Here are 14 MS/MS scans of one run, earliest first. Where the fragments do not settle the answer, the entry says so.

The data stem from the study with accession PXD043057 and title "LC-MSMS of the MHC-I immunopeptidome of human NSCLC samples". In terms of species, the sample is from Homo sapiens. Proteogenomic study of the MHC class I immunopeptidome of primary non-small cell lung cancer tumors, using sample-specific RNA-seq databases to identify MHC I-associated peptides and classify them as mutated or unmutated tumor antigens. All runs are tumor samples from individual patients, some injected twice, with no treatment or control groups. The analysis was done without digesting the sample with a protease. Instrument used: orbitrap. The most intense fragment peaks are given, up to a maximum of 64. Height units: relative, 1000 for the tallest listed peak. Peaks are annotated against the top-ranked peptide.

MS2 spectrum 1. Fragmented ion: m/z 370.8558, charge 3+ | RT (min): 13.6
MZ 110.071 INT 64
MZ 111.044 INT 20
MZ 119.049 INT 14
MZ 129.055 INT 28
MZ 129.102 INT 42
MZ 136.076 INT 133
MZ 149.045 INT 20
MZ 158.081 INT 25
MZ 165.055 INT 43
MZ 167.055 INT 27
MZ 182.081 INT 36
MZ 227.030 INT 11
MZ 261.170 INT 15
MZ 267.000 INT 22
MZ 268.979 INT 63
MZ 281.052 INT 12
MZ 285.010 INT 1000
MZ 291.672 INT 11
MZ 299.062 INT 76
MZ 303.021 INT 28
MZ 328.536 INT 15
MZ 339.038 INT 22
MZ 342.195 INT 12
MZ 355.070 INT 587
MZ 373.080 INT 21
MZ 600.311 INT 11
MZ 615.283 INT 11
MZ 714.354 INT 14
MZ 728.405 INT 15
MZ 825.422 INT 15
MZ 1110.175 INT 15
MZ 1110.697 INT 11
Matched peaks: y1 +Y (182.081), b6 (728.405), b5-NH3^2 (291.672), b7-NH3 (825.422), imm Y (136.076)
Top candidate: KVRSQENSY
Match confidence: probable

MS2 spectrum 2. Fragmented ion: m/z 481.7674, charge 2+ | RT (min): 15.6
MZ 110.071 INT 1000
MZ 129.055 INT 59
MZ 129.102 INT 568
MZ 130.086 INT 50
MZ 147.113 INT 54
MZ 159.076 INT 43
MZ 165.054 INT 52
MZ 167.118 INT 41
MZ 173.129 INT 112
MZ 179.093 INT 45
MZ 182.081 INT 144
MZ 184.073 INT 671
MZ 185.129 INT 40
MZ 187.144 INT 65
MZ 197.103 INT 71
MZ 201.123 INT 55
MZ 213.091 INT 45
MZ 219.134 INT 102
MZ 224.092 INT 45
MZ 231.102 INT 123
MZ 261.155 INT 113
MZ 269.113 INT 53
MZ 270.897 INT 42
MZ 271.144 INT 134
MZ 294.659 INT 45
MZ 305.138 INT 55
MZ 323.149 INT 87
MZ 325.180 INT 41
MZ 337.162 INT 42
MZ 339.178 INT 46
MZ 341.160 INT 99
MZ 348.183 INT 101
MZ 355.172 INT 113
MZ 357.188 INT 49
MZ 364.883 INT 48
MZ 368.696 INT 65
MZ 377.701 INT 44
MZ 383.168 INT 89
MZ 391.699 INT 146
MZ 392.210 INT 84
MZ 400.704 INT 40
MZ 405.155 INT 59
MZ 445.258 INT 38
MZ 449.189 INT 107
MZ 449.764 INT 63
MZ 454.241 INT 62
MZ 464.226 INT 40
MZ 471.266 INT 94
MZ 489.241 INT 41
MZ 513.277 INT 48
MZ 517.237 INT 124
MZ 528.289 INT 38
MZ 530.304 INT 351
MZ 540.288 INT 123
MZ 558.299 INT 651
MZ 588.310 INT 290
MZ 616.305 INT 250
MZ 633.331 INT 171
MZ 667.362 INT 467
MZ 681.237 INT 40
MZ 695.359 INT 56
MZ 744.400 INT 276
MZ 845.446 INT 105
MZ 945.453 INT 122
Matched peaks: y2 +TV (219.134), b2 +GT (159.076), b5 +RDS (517.237), b6 +V (616.305), b7 +K (744.400), b8 +T (845.446), y2-H2O (201.123), a5 (489.241), a6 (588.310)
Top candidate: GTRDSVKTV
Match confidence: probable

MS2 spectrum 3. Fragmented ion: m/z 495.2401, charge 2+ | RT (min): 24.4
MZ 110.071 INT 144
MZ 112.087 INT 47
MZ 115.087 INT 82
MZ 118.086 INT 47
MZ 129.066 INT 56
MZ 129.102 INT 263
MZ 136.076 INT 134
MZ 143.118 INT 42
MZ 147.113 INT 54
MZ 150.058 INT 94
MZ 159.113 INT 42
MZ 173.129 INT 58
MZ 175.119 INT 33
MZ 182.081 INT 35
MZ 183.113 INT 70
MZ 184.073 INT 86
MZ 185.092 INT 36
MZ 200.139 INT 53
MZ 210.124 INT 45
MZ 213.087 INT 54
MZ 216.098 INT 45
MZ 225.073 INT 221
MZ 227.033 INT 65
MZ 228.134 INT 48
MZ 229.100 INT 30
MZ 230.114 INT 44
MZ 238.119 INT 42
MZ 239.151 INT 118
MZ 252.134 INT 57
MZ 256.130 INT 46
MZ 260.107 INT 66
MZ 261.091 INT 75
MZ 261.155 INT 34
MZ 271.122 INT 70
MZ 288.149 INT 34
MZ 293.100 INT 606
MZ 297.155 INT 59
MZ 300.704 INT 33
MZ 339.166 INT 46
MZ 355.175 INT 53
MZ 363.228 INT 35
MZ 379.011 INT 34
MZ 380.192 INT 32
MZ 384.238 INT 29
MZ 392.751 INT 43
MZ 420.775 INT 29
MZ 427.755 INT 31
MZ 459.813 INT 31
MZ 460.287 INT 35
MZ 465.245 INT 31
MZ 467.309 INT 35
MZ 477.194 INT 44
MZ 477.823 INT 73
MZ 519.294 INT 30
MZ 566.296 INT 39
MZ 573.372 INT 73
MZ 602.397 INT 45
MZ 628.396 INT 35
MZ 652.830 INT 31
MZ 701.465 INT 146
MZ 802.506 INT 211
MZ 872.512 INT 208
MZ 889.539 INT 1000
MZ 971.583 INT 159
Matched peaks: y1 +M (150.058), b2 +QV (228.134), y2-H2O (260.107), y2-NH3 (261.091), b2-H2O (210.124), b3-H2O (297.155), b5-H2O (465.245), b6-H2O (566.296), a2 (200.139)
Top candidate: QVSPATQQM
Match confidence: possible

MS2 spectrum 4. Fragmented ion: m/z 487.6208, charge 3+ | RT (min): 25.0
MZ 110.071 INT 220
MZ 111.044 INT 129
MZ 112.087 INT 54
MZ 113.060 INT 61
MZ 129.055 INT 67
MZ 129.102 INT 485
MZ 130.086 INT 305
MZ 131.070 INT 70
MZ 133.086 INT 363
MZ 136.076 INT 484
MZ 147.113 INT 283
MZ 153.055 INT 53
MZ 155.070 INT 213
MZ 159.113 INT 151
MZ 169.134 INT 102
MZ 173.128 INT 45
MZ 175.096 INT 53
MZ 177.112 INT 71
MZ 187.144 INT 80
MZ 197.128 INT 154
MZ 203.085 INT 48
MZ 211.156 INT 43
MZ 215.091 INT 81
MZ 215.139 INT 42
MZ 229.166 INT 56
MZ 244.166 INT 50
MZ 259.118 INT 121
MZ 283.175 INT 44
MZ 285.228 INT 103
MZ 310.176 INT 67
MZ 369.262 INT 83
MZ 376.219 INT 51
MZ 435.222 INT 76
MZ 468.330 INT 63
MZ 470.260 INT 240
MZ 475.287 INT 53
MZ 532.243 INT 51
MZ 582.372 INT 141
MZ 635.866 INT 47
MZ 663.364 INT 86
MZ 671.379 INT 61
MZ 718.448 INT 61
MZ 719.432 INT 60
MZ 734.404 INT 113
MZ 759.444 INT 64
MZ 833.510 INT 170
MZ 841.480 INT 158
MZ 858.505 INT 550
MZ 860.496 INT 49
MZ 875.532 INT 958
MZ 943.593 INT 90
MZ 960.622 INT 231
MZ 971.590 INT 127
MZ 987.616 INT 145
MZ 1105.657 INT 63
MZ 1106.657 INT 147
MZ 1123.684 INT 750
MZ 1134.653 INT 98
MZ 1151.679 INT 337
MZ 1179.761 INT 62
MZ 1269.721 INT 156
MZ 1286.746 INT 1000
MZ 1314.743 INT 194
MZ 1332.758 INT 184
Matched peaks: y1 +K (147.113), y2 +Y (310.176), b3 +RVI (369.262), b4 +V (468.330), b5 +N (582.372), b6 +H (719.432), b7 +R (875.532), b9 +IY (1151.679), b10 +Y (1314.743), y1-H2O (129.102), y1-NH3 (130.086), b5-NH3^2 (283.175), b7-NH3 (858.505), b8-NH3 (971.590), b9-NH3 (1134.653), a9 (1123.684), a10 (1286.746), imm H (110.071), imm R-NH3 (112.087), imm Y (136.076)
Top candidate: RVIVNHRIYYK
Match confidence: confident

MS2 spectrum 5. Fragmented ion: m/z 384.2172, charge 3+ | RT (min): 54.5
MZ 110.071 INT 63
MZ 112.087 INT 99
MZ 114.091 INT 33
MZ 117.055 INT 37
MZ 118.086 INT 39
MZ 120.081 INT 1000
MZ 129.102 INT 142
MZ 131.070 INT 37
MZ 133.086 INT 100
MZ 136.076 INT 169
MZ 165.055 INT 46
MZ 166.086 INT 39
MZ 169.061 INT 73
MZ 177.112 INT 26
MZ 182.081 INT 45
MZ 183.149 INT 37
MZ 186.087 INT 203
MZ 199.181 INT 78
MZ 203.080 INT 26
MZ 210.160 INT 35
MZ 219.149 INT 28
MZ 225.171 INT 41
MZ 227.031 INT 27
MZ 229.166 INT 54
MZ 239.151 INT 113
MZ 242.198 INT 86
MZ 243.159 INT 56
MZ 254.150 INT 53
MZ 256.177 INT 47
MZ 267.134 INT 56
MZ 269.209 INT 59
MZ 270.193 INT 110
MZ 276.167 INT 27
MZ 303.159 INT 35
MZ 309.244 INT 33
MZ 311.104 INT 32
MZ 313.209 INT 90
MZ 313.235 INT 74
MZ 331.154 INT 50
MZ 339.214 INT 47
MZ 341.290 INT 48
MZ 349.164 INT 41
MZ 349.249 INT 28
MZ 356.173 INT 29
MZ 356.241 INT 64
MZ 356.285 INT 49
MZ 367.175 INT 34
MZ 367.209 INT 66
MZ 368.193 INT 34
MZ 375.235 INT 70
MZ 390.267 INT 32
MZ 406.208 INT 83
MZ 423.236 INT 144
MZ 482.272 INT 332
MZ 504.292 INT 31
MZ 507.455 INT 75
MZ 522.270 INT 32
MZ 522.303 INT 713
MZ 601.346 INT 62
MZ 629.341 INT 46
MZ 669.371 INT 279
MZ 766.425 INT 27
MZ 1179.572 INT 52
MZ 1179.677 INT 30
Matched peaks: y1 +F (166.086), y2 +T (267.134), y3 +R (423.236), y4 +V (522.303), y5 +F (669.371), y6 +P (766.425), b2 +RI (270.193), b4 +DP (482.272), b5 +F (629.341), y3-NH3 (406.208), y4-H2O (504.292), b3-H2O (367.209), b3-NH3 (368.193), a2 (242.198), a5 (601.346), internal-VR (256.177), imm R-NH3 (112.087), imm F (120.081)
Top candidate: RIDPFVRTF
Match confidence: confident

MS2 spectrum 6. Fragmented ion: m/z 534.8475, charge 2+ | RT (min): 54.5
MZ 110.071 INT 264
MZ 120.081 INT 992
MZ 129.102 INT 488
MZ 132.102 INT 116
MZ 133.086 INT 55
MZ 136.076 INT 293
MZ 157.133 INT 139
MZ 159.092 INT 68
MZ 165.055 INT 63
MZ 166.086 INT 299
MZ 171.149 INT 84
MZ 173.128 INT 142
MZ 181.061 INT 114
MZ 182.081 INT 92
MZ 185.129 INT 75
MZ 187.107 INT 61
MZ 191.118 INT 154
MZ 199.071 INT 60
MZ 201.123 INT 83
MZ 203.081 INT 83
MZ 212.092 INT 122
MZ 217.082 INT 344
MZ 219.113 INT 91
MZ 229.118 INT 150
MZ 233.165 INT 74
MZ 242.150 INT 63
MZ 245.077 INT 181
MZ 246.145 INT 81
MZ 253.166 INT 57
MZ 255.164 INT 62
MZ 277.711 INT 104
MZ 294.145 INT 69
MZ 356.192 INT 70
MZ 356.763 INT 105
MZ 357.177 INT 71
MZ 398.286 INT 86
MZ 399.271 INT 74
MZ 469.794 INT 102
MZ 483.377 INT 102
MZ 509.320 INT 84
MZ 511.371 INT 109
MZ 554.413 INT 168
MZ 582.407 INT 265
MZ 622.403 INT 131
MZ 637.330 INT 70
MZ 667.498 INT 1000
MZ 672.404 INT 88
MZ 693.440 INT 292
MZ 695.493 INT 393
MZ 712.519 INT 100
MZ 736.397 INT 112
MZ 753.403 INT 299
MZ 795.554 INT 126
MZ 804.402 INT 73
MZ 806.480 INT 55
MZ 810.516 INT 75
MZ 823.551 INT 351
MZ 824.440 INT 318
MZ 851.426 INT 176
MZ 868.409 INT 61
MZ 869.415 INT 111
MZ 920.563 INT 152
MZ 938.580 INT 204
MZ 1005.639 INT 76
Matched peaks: y1 +L (132.102), y2 +N (246.145), b3 +RLK (398.286), b4 +I (511.371), b5 +A (582.407), b6 +L (695.493), b7 +Q (823.551), y2-NH3 (229.118), y3-H2O (356.192), y3-NH3 (357.177), b2-NH3 (253.166), b8-NH3 (920.563), a4 (483.377), a5 (554.413), a6 (667.498), a7 (795.554)
Top candidate: RLKIALQNL
Match confidence: confident

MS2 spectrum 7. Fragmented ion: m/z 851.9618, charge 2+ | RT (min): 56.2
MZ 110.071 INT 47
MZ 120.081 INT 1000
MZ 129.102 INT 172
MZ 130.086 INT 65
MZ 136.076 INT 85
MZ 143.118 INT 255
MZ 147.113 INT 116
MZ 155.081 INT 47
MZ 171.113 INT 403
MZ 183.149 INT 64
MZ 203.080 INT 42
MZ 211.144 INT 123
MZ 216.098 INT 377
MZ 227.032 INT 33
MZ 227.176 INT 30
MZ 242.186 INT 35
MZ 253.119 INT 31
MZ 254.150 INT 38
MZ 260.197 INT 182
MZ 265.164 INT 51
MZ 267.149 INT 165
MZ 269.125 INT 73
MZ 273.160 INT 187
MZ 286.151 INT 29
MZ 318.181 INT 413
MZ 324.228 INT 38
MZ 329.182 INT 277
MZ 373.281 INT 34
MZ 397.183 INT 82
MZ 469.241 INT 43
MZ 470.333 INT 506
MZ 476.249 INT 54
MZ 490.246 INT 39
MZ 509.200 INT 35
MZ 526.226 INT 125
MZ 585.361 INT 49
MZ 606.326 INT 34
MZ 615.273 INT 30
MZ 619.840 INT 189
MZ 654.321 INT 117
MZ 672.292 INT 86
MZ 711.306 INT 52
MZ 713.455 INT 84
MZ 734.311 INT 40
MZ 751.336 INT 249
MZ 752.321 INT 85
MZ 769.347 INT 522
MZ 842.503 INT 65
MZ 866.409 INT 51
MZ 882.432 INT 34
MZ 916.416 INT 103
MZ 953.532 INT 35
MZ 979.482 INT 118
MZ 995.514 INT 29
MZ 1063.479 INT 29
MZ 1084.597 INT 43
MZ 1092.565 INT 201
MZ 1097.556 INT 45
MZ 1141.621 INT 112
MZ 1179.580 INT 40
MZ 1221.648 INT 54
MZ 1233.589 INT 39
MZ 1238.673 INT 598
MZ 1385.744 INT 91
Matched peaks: no ion series assigned
Top candidate: not identified

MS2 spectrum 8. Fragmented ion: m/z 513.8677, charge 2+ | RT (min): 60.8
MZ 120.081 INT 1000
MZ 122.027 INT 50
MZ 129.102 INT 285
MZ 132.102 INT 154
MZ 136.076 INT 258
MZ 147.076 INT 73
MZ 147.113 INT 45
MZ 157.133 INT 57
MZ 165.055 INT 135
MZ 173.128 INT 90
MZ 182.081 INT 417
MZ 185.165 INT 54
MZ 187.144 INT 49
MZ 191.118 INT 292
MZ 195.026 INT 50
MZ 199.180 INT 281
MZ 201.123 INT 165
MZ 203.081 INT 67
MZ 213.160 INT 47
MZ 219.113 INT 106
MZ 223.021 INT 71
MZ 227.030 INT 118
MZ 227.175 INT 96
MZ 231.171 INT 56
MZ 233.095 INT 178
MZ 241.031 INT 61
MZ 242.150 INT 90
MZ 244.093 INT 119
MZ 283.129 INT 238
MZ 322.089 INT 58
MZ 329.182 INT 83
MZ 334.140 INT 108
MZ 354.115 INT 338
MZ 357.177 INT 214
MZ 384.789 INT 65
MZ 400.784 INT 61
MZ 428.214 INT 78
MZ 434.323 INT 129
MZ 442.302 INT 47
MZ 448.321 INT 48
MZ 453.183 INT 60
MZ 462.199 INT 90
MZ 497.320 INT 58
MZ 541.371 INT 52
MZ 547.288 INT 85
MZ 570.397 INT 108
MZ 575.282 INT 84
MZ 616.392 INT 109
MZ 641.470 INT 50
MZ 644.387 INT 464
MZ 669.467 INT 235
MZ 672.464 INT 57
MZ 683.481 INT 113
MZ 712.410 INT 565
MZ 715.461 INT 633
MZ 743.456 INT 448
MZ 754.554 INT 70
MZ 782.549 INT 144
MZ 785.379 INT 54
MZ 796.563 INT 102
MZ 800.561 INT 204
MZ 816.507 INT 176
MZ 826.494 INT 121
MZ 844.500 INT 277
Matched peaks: y1 +L (132.102), y2 +V (231.171), y6 (672.464), y7 +K (800.561), y7^2 (400.784), b2 +LL (227.175), b4 +KS (442.302), b5 +K (570.397), b6 +L (683.481), b7 +L (796.563), b8^2 +V (448.321), y2-H2O (213.160), y7-H2O (782.549), a2 (199.180)
Top candidate: LLKSKLLVL
Match confidence: probable

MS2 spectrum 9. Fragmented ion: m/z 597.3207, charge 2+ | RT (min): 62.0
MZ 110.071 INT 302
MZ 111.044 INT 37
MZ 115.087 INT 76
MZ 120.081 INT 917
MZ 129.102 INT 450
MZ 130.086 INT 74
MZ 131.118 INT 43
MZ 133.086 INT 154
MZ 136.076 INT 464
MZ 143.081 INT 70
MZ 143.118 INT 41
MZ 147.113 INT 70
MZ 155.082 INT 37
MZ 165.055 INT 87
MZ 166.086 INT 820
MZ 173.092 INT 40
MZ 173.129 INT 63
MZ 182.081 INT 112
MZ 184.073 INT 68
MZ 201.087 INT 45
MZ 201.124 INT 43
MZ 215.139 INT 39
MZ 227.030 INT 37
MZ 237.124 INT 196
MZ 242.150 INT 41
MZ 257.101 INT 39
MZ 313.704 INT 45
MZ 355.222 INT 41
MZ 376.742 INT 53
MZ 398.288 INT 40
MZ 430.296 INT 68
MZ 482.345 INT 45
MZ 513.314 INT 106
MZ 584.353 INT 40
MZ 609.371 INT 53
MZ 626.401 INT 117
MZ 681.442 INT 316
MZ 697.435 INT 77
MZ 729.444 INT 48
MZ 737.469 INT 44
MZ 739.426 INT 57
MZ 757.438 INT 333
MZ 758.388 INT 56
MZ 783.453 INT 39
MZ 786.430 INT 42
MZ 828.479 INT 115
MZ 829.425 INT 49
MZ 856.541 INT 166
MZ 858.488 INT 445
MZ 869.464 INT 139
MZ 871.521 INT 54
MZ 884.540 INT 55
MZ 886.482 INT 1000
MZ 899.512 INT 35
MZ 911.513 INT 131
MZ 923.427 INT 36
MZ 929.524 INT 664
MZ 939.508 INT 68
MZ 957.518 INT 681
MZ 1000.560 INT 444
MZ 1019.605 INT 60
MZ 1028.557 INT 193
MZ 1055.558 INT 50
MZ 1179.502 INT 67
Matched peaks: y1 +F (166.086), y2 +A (237.124), b3 +KLR (398.288), b4 +D (513.314), b5 +L (626.401), b5^2 (313.704), b6 +M (757.438), b7 +E (886.482), b8 +A (957.518), b9 +A (1028.557), b5-NH3 (609.371), b6-H2O (739.426), b8-H2O (939.508), a6 (729.444), a7 (858.488), a8 (929.524), a9 (1000.560), internal-AA-CO (115.087), internal-AA (143.081), internal-EA-CO (173.092), internal-EA (201.087), imm F (120.081)
Top candidate: KLRDLMEAAF
Match confidence: confident

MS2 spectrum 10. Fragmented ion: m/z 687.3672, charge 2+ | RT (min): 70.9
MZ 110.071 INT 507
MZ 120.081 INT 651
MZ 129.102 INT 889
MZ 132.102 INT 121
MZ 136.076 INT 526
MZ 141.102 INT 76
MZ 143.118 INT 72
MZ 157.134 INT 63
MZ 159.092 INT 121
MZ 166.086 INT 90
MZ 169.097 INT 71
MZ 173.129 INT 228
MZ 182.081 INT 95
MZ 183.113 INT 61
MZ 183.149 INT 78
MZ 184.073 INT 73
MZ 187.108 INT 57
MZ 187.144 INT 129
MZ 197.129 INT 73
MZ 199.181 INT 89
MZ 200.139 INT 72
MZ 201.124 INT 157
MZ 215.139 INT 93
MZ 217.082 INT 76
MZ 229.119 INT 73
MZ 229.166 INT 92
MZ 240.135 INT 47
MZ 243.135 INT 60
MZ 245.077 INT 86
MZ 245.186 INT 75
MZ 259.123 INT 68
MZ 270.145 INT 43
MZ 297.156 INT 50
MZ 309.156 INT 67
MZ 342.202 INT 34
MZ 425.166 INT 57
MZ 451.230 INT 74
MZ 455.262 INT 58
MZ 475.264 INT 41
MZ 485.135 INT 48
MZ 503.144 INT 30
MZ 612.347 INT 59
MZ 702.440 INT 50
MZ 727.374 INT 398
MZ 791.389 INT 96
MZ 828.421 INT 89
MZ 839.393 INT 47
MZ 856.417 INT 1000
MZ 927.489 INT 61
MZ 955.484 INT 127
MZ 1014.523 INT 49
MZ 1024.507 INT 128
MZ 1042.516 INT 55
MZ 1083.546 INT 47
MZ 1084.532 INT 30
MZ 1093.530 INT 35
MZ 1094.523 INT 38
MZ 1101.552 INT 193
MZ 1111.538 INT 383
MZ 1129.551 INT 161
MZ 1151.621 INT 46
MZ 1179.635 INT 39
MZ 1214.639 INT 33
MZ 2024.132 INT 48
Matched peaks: y1 +L (132.102), y2 +L (245.186), b5 (612.347), b6 +D (727.374), b7 +E (856.417), b8 +V (955.484), b9 +S (1042.516), b10 +S (1129.551), b7-NH3 (839.393), b9-H2O (1024.507), b10-H2O (1111.538), a2 (200.139), a7 (828.421), a8 (927.489), a9 (1014.523), a10 (1101.552)
Top candidate: NLRDIDEVSSLL
Match confidence: confident

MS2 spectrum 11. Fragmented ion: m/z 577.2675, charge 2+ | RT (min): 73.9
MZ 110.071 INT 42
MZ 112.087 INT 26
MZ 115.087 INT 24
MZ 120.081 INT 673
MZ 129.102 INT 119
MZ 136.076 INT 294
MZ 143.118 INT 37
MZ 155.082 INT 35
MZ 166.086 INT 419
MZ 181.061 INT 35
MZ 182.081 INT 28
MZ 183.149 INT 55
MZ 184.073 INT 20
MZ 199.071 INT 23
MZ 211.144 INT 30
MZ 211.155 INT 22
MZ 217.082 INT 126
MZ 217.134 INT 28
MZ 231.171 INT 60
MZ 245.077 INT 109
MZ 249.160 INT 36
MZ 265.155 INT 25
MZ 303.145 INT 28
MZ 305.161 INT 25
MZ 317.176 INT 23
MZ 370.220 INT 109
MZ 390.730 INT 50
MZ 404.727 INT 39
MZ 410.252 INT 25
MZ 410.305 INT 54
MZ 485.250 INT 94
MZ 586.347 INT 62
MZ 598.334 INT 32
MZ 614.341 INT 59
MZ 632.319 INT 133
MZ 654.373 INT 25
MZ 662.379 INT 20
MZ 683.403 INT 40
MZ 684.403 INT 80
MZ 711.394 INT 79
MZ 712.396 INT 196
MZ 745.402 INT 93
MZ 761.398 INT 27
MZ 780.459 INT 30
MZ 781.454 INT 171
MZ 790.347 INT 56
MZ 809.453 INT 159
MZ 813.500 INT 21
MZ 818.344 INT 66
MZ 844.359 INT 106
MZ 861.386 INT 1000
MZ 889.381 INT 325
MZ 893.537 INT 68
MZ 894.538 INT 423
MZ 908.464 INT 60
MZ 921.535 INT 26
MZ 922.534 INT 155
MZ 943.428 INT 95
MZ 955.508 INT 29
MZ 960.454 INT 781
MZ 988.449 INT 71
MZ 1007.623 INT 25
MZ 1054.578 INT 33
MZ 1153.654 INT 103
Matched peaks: no ion series assigned
Top candidate: not identified

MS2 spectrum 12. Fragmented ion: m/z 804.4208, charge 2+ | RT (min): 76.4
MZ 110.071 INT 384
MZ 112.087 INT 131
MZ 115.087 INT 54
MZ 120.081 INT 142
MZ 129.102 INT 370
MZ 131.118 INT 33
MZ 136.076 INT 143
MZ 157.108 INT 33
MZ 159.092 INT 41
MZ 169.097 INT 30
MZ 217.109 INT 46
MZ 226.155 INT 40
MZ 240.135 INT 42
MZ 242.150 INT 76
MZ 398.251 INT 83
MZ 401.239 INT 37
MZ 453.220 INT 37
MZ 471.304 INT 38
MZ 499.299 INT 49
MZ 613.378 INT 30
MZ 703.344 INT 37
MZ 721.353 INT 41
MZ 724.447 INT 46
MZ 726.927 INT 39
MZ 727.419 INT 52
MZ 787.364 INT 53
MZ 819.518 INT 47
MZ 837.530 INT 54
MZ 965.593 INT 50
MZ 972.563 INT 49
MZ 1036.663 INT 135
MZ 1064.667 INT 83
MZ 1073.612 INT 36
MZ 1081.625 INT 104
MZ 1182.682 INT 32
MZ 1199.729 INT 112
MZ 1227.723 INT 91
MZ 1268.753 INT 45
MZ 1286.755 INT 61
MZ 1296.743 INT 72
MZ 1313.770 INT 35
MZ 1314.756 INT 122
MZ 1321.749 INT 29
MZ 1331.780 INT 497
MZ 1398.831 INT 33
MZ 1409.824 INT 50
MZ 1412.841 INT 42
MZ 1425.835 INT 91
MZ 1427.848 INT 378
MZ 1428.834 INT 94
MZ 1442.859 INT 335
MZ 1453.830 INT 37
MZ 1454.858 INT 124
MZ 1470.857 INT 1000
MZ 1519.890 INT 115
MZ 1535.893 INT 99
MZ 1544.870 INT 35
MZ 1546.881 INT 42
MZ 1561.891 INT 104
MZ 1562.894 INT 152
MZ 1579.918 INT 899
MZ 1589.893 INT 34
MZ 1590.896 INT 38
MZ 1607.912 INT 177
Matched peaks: no ion series assigned
Top candidate: unidentified

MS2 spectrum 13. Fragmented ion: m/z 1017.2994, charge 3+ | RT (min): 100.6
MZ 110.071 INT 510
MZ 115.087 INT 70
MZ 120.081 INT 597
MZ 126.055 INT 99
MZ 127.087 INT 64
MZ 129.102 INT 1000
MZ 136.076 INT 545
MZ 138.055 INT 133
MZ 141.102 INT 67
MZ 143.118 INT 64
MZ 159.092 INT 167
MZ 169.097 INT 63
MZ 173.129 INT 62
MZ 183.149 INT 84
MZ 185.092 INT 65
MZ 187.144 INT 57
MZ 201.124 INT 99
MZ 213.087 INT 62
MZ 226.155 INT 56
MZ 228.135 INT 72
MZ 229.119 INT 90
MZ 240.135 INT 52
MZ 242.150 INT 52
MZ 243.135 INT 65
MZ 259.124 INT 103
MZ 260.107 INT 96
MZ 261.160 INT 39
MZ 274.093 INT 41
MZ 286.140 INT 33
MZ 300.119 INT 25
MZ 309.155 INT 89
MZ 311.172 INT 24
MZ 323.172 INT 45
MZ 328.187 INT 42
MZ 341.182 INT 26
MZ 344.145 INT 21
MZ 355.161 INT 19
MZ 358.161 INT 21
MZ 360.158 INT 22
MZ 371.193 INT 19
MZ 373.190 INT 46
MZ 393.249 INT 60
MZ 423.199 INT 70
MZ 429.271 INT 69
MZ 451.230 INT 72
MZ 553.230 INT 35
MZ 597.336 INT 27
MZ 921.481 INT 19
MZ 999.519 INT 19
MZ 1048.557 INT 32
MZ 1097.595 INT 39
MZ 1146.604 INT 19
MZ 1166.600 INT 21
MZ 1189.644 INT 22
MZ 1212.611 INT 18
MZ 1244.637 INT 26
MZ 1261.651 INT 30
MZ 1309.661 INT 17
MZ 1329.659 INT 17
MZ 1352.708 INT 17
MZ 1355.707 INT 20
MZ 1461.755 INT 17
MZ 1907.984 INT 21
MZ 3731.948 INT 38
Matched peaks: no ion series assigned
Top candidate: unidentified

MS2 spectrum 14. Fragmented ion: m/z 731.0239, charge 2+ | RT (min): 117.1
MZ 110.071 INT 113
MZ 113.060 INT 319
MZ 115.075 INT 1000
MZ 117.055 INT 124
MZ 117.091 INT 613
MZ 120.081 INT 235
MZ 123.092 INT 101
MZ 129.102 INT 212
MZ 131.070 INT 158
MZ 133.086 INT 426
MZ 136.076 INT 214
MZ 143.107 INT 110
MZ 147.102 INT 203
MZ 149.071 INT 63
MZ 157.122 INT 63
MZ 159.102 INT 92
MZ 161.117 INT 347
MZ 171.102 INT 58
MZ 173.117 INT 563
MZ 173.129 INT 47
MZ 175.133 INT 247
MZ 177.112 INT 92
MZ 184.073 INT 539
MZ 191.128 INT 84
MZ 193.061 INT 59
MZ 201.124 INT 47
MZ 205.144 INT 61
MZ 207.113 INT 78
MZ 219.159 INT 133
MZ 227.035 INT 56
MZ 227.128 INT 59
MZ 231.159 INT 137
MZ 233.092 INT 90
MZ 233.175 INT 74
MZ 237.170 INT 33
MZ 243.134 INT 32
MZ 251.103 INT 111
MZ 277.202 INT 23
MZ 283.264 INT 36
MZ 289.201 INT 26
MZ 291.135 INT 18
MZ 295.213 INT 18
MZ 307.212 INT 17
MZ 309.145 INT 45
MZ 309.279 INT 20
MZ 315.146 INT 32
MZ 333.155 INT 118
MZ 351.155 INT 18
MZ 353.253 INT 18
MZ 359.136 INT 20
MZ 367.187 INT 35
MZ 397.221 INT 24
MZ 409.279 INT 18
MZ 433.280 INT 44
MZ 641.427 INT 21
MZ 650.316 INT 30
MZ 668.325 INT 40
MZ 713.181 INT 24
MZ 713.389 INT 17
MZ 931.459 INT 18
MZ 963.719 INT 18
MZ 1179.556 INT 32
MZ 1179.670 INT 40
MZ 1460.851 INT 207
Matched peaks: no ion series assigned
Top candidate: no reliable match